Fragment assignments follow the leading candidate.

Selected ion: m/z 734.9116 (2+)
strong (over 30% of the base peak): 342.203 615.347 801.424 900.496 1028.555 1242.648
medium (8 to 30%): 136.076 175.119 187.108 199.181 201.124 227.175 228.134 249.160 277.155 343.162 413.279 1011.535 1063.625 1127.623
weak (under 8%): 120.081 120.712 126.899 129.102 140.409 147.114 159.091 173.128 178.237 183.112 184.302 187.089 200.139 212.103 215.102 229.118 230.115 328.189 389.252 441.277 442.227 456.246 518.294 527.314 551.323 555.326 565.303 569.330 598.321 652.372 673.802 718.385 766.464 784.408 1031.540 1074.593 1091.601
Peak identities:
ion	m/z
y(1) +R	175.12
y(3) +TL	389.25
y(4) +E	518.29
y(5) +P	615.35
y(6) +W	801.42
y(7) +V	900.50
y(8) +Q	1028.56
y(9) +V	1127.62
y(10) +D	1242.65
b(2) +LL	227.18
b(3) +D	342.20
b(5) +VQ	569.33
y(5)-17	598.32
y(8)-17	1011.54
b(5)-18	551.32
a(2)	199.18
int. DV-28	187.11
int. VQ-28	200.14
int. LD-28	201.12
int. DV	215.10
int. VQ	228.13
int. LD	229.12
int. LDV	328.19
int. DVQ	343.16
int. DVQV	442.23
int. LDVQ	456.25
immonium W	159.09
Hits:
1) LLDVQVWPETLR (prob. 0.99)
Elemental formula: C68H109N17O19; Theoretical neutral mass: 1467.8086 Da; Precursor error: +0.1 ppm; Intensity explained: 84%; Backbone bonds with an ion: 9 of 11; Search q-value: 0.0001; Protein's organism: Trichoplusia ni; Neutral mass: 1467.809 Da; Order not fixed by the main ion series: T10-L11

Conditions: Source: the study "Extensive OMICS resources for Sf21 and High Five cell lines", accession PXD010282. Species listed for the study: Spodoptera frugiperda and Trichoplusia ni. Sample details: strain: High Five; material: cells; extract: tryptic peptides, high pH reversed-phase prefractionated; method: MaxQuant Andromeda peak list, HCD FTMS. The sample was digested using trypsin. These are deconvoluted peaks, so an ion of higher charge, the precursor included, can appear at its 1+ m/z.